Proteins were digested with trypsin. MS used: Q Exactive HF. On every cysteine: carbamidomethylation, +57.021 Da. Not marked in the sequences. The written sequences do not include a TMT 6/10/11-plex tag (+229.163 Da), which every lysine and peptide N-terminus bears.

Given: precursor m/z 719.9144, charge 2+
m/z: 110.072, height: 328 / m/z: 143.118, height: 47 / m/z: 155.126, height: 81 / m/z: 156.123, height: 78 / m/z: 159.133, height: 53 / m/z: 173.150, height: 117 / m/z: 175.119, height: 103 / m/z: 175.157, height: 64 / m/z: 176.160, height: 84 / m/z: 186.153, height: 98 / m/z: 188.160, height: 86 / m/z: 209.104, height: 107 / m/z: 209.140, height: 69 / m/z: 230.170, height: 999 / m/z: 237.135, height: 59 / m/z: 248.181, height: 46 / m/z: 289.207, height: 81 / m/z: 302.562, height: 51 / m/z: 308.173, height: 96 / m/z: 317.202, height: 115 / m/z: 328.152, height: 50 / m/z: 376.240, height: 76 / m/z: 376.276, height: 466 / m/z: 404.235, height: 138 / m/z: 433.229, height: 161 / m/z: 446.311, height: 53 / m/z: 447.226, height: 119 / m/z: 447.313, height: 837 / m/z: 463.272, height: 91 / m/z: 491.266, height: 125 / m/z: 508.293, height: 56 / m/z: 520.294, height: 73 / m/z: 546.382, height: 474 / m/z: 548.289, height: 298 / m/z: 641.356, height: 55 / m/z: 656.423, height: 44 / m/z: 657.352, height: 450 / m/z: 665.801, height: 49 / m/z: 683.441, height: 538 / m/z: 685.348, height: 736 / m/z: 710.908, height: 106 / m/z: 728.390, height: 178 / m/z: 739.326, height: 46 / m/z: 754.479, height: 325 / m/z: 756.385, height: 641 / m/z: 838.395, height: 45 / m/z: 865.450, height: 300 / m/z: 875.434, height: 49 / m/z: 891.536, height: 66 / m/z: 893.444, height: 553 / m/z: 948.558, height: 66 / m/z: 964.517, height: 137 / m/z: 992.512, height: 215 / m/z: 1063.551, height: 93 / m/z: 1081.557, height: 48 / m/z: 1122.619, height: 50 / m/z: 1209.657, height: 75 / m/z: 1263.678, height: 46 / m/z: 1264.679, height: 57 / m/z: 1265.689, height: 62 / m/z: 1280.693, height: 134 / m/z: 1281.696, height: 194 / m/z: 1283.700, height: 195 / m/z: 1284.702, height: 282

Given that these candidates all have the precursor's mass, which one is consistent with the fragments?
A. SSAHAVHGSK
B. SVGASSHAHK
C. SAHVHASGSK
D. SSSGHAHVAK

Option D, SSSGHAHVAK. The b and y ions that match come to 5 for A, 4 for B, 4 for C and 18 for D.

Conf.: 99%
Assigned peaks:
| m/z | ion |
|---|---|
| 110.072 | Imm-H |
| 209.104 | int(HA) |
| 209.140 | int(HV-CO) |
| 230.170 | intact tag |
| 237.135 | int(HV) |
| 289.207 | a1 |
| 308.173 | int(AHV) |
| 317.202 | b1 |
| 376.240 | a2 |
| 376.276 | y1 |
| 404.235 | b2 |
| 447.226 | b7^2 |
| 447.313 | y2 |
| 463.272 | a3 |
| 491.266 | b3 |
| 520.294 | a4 |
| 546.382 | y3 |
| 548.289 | b4 |
| 657.352 | a5 |
| 683.441 | y4 |
| 685.348 | b5 |
| 710.908 | prec-H2O^2 |
| 728.390 | a6 |
| 754.479 | y5 |
| 756.385 | b6 |
| 865.450 | a7 |
| 875.434 | b7-H2O |
| 891.536 | y6 |
| 893.444 | b7 |
| 948.558 | y7 |
| 964.517 | a8 |
| 992.512 | b8 |
| 1063.551 | b9 |
| 1122.619 | y9 |